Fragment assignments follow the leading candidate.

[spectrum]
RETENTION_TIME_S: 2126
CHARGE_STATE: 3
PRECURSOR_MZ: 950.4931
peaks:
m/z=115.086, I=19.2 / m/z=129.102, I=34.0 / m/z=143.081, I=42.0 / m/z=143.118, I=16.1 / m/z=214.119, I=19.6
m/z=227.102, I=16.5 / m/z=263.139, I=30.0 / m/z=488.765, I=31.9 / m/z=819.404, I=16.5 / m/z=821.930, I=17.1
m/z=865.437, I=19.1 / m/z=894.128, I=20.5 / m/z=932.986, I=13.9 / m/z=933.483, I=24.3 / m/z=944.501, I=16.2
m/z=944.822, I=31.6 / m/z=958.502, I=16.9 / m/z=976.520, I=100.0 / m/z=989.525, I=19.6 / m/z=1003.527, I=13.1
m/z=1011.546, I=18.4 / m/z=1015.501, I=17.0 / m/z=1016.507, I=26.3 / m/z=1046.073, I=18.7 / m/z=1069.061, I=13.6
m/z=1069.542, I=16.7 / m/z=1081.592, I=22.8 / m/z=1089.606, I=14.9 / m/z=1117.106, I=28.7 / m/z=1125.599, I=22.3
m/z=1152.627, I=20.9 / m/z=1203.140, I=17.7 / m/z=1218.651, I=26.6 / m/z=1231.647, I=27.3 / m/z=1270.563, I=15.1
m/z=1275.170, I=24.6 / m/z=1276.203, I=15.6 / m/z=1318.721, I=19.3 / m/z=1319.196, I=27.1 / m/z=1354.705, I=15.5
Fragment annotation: {"976.52": "y9", "488.77": "y9²⁺", "1089.61": "y10 +L", "932.99": "y17²⁺", "989.53": "y18²⁺ +L", "1046.07": "y19²⁺ +L", "1081.59": "y20²⁺ +A", "1117.11": "y21²⁺ +A", "1152.63": "y22²⁺ +A", "1203.14": "y23²⁺ +T", "1231.65": "y24²⁺ +G", "1275.17": "y25²⁺ +S", "143.08": "b2 +AA", "214.12": "b3 +A", "129.10": "y1-H2O", "958.50": "y9-H2O", "115.09": "a2", "944.50": "precursor-H2O³⁺", "944.82": "precursor-NH3³⁺", "933.48": "y17²⁺ iso1"}
Peptide call: AAASSGTAAALLYGEGLQQLPPYAASSRK
Confidence: strong, 90%
Other possibilities: none in contention
Precursor mass error: -5.1 ppm | Matched intensity: 59% | Backbone bonds with an ion: 13 of 28 | Source protein: Glycosyl hydrolase family 98 putative carbohydrate-binding module domain-containing protein (Amuc_0026, B2UL84)

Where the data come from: This one is from Akkermansia muciniphila ATCC BAA-835. Recorded for this sample: strain: MucT (ATCC BAA-835); material: cells; medium: basal medium; treatment: vehicle control; time: 12 h. Peptides were generated by digestion with trypsin. Instrument: Orbitrap Exploris 480; fragmentation: HCD.